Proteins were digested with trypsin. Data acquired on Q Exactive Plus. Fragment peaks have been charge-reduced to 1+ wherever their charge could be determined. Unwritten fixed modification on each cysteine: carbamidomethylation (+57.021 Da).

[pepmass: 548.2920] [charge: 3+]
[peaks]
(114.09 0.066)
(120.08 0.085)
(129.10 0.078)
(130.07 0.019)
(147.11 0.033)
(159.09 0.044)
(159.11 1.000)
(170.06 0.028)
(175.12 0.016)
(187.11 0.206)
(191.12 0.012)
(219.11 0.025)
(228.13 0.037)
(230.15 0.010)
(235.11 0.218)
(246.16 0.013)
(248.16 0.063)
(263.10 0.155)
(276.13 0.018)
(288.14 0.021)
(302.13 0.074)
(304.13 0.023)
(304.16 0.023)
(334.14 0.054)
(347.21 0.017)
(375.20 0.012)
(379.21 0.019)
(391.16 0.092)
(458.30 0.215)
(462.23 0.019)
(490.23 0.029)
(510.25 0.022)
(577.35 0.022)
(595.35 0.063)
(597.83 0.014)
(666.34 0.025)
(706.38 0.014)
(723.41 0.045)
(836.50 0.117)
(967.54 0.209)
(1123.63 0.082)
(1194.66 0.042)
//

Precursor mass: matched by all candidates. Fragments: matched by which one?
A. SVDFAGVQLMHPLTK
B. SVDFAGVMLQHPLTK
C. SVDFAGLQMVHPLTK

Answer B: SVDFAGVMLQHPLTK. Count of matched b and y ions: 10 for A, 12 for B and 9 for C.

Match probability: 99%
Assignments: 120.08 (imm F), 129.10 (y1-H2O), 147.11 (y1), 159.11 (a2), 187.11 (b2), 191.12 (FA-CO internal), 219.11 (FA internal), 228.13 (AGV internal), 230.15 (y2-H2O), 235.11 (DF-CO internal), 248.16 (y2), 263.10 (DF internal), 276.13 (FAG internal), 288.14 (GVM internal), 302.13 (b3), 334.14 (DFA internal), 375.20 (FAGV internal), 379.21 (LQH internal), 391.16 (DFAG internal), 458.30 (y4), 510.25 (MLQH internal), 577.35 (y5-H2O), 595.35 (y5), 597.83 (y11(2+)), 706.38 (y6-NH3), 723.41 (y6), 836.50 (y7), 967.54 (y8), 1123.63 (y10), 1194.66 (y11)